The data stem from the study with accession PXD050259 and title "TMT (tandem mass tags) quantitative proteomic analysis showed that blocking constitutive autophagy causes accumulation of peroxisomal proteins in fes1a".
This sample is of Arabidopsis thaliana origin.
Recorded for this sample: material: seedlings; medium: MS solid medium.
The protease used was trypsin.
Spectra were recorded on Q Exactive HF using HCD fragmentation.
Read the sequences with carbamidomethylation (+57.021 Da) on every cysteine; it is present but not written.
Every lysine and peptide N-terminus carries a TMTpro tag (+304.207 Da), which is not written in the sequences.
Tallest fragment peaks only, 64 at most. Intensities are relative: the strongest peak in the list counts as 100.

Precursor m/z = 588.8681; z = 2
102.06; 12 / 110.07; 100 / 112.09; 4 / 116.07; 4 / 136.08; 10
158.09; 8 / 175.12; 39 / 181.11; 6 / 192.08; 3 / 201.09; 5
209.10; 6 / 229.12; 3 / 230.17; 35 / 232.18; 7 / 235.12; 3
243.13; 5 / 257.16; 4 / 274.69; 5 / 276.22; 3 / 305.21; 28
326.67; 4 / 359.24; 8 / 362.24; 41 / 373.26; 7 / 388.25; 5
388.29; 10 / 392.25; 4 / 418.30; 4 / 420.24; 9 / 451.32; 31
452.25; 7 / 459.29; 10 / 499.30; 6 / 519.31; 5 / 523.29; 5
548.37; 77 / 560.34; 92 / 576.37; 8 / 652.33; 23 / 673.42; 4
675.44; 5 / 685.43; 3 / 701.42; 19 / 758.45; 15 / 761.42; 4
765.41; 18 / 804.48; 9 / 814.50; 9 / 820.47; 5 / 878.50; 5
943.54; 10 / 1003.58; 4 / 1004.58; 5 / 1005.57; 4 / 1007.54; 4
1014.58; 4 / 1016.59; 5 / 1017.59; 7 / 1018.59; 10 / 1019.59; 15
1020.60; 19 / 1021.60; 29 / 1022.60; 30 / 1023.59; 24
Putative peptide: TVAVEVVR [0.98]
Mods: only the fixed ones
Chemical formula: C46[13C]7H94N12[15N]2O15
Precursor mass error: +1.5 ppm
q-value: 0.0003
Neutral mass: 1175.722 Da
Order taken from the database: T1-A3
Labelled peaks:
102.06: immonium E
112.09: immonium R-NH3
158.09: y1-NH3
175.12: y1
257.16: y2-NH3
305.21: cleaved tag
373.26: y3
548.37: a3
576.37: b3
675.44: b4
804.48: b5
Probably co-isolated: M[Oxidation]AEILEAHPK (3+, m/z 588.34): y1 451.32, b2 523.29, b3 652.33, y3 685.43, b4 765.41, b5 878.50, b6 1007.54